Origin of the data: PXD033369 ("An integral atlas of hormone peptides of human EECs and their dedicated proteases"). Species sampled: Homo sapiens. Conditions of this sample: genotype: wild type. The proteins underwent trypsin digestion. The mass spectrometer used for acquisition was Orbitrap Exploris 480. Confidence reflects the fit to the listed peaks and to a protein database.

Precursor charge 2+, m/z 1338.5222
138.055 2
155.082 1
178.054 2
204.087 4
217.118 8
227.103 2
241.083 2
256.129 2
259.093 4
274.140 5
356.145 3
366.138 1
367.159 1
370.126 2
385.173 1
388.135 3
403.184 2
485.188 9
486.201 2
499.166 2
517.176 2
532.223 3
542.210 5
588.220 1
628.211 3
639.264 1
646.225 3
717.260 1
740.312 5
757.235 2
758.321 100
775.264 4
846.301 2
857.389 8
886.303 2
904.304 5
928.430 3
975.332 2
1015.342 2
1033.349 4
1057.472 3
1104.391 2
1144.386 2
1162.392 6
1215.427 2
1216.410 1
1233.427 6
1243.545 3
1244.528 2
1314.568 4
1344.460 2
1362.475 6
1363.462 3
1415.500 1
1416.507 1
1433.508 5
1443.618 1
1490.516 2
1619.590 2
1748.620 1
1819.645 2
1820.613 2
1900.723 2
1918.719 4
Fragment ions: 217.118 is y2; 274.140 is y3; 403.184 is y4; 532.223 is y5; 758.321 is y7; 857.389 is y8; 928.430 is y9; 1057.472 is y10; 1243.545 is y12; 1314.568 is y13; 1443.618 is y14; 259.093 is b2; 388.135 is b3; 517.176 is b4; 646.225 is b5; 775.264 is b6; 904.304 is b7; 1033.349 is b8; 1162.392 is b9; 1233.427 is b10; 1362.475 is b11; 1433.508 is b12; 1490.516 is b13; 1619.590 is b14; 1748.620 is b15; 1819.645 is b16; 1918.719 is b17; 256.129 is y3-H2O; 385.173 is y4-H2O; 740.312 is y7-H2O; 241.083 is b2-H2O; 370.126 is b3-H2O; 499.166 is b4-H2O; 628.211 is b5-H2O; 886.303 is b7-H2O; 1015.342 is b8-H2O; 1144.386 is b9-H2O; 1215.427 is b10-H2O; 1344.460 is b11-H2O; 1415.500 is b12-H2O; 1900.723 is b17-H2O; 155.082 is internal GP; 227.103 is internal PE; 356.145 is internal PEE; 485.188 is internal PEEE; 542.210 is internal PEEEG; 639.264 is internal PEEEGP; 1416.507 is b12-H2O isotope
Top hit: EEEEEEEEEAEAGEEAVPEEEGPT
Posterior probability: 99%
Modifications: none | Formula: C107H158N24O56 | Calculated monoisotopic mass: 2675.0253 Da | Matched intensity: 89% | Bond coverage: 20 of 23 | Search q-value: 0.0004 | Protein: Chromogranin-A (CHGA, P10645) | Position in protein: 228-251 | Measured neutral mass: 2675.030 Da | Peptide ends: one end was not made by the enzyme